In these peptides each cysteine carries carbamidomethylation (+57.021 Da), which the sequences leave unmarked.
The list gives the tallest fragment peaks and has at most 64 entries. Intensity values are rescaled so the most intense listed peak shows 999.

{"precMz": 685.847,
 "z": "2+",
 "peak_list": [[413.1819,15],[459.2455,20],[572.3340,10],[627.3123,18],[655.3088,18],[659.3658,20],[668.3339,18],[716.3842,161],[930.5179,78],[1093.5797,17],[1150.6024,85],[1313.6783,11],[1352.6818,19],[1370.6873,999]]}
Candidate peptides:
- GYGYK[hydroxyisobutyryl]GSIFHR [0.90]
Bond coverage: 8 of 10; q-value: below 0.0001; Protein: Peptidyl-prolyl cis-trans isomerase C (Ppic, P30412); Species: Mus musculus; Neutral mass: 1369.679 Da; Order taken from the database: F9-R11
Peak labels: 459.2455: y3+, 572.3340: y4+, 627.3123: a5+, 655.3088: b5+, 659.3658: y5+, 716.3842: y6+, 930.5179: y7+, 1093.5797: y8+, 1150.6024: y9+, 1313.6783: y10+, 1370.6873: parent+

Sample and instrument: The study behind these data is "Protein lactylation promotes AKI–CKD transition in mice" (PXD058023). The sample originates from Mus musculus. Experimental condition: material: kidney. Peptides were generated by digestion with trypsin. The mass spectrometer used for acquisition was timsTOF Pro. Multiply charged fragments may be listed at their singly charged m/z, since the data were charge-deconvoluted.